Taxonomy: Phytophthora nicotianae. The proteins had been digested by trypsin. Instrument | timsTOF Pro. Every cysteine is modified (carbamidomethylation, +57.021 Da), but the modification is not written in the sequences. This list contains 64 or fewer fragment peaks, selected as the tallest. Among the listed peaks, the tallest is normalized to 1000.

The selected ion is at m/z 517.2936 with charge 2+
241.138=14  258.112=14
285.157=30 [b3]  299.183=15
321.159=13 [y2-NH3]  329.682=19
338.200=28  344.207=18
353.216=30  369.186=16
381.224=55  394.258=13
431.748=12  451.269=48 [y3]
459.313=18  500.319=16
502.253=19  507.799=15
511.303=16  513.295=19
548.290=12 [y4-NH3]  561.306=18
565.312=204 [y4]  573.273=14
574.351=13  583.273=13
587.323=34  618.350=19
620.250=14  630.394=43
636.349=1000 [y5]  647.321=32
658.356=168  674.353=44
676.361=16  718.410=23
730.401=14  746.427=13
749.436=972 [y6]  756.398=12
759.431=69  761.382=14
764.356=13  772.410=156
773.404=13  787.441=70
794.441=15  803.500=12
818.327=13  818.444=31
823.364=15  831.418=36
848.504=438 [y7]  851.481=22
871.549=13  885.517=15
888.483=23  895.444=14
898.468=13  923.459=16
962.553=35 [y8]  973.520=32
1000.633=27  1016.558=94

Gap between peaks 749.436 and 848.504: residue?
Between the peaks lies a gap of 99.068, matching valine (V), for which the residue mass is 99.068.

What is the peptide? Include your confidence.
* ANVIANIYR, probability 99%

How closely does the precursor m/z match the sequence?
Calc. m/z 517.2931, error +1.0 ppm.

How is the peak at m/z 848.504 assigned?
What appears at m/z 848.504 is y7, namely the last 7 residues (VIANIYR), charge 1+.

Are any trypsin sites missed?
No, none.